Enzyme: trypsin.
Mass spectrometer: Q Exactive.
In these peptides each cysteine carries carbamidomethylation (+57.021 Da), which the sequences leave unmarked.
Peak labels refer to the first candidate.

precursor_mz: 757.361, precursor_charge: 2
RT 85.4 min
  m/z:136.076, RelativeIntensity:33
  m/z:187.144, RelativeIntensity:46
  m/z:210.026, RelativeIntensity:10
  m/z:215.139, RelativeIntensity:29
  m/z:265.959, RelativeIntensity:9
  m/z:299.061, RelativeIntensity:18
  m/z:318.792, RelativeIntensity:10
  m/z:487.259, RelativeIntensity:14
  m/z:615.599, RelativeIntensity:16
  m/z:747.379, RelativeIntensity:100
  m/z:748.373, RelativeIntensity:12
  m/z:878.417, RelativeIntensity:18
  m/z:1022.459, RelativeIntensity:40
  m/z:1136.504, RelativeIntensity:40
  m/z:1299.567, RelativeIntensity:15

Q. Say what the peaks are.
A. 487.26 y4 | 747.38 y6 +PY | 878.42 y7 +M | 1022.46 y9 +GS | 1136.50 y10 +N | 1299.57 y11 +Y | 215.14 b2 +TL | 187.14 a2 | 136.08 imm(Y)

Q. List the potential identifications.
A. TLYNGSMPYPTNR
Posterior probability: 0.99
Also possible: nothing close

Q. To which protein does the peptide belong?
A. JAB1/MPN/MOV34 metalloenzyme domain-containing protein (Tc00.1047053510421.210, Q4DXR1, Trypanosoma cruzi), residues 180 to 192 (not unique: other genes encoding it, 1).